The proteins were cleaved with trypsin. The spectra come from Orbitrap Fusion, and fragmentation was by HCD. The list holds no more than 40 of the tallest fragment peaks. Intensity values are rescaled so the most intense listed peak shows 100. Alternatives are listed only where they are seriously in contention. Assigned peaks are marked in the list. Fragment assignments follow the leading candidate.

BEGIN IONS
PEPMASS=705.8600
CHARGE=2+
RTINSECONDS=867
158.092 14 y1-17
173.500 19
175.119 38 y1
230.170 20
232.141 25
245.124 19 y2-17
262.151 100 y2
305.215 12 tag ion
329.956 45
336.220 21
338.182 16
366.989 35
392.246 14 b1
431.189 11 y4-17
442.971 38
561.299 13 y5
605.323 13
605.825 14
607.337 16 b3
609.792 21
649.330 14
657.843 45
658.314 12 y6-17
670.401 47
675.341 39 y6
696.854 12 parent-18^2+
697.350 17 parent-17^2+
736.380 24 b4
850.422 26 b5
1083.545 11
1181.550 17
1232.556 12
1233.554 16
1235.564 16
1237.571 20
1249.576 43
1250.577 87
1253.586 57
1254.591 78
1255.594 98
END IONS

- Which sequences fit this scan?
  [+304.2071]-SNTENLGESR
Confidence in the match: secure